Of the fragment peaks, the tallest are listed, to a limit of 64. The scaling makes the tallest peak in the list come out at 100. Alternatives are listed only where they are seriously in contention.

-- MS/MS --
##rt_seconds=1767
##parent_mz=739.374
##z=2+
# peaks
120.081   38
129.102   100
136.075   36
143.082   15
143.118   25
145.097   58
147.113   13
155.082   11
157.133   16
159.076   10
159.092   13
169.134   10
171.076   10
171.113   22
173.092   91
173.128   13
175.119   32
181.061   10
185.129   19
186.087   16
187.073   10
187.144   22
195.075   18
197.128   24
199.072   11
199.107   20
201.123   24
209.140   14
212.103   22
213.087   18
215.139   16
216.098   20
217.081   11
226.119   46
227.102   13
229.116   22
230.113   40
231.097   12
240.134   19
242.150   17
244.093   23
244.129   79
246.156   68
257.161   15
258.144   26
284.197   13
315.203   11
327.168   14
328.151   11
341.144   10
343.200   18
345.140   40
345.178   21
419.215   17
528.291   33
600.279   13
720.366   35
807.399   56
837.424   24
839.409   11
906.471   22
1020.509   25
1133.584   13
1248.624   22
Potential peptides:
- TQDLNVSPVYDAR [0.90]
Mods: none; Molecular formula: C63H100N18O23; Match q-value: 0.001; Residues whose order the peaks leave open: T1-Q2, P8-D11
Ions assigned: 136.075 = imm Y | 175.119 = y1 | 212.103 = b2-H2O | 213.087 = b2-NH3 | 230.113 = b2 | 246.156 = y2 | 345.140 = b3 | 720.366 = y6 | 807.399 = y7 | 906.471 = y8 | 1020.509 = y9 | 1133.584 = y10 | 1248.624 = y11

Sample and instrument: Recorded for this sample: organism: Alternaria alternata; material: resting conidia. Protein digestion was performed with trypsin. Instrument: Q Exactive.